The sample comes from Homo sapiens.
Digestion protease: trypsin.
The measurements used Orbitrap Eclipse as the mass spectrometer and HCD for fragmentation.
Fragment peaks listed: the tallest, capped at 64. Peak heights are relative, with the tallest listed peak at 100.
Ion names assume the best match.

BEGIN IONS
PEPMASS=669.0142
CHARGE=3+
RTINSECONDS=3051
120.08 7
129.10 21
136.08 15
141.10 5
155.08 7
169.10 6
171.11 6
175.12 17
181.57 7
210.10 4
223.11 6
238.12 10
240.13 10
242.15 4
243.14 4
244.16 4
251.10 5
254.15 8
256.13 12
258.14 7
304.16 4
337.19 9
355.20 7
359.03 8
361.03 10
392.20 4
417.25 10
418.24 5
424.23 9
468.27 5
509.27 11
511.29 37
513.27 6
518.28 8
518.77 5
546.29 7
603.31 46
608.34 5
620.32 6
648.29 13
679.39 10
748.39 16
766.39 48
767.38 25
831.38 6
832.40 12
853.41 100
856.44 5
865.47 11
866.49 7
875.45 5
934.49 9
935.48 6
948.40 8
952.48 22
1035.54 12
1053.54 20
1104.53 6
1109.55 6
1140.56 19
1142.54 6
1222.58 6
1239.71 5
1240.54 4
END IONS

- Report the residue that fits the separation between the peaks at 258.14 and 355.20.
  The difference is 97.06, which corresponds to proline (P), residue mass 97.05.

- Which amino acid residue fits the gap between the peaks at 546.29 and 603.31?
  The two peaks differ by 57.02; this matches glycine (G), residue mass 57.02.

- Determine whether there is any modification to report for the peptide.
  No modifications to list.

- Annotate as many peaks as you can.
  * 175.12 = y1
* 304.16 = y2
* 417.25 = y3
* 546.29 = y4
* 603.31 = y5
* 853.41 = y7
* 952.48 = y8
* 1140.56 = y10
* 620.32 = y11++
* 258.14 = b2
* 355.20 = b3
* 511.29 = b5
* 608.34 = b6
* 679.39 = b7
* 865.47 = b9
* 1053.54 = b11
* 1222.58 = y11-NH3
* 240.13 = b2-H2O
* 337.19 = b3-H2O
* 169.10 = b3-H2O++
* 748.39 = b8-H2O
* 424.23 = b9-H2O++
* 934.49 = b10-H2O
* 935.48 = b10-NH3
* 1035.54 = b11-H2O
* 518.28 = b11-H2O++
* 518.77 = b11-NH3++
* 155.08 = int(PG)
* 238.12 = int(PAS-H2O)
* 254.15 = int(PGV)
* 256.13 = int(PAS)
* 509.27 = int(PGVPAS)
* 136.08 = imm(Y)

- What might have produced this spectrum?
  KEPGVPASVSTVSYGELER
Posterior probability: 99%

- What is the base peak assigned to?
  That peak, m/z 853.41, is y7: the last 7 residues (SYGELER), charge 1+.

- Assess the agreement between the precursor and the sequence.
  From the calculated m/z, 669.0127, an error of +2.2 ppm follows.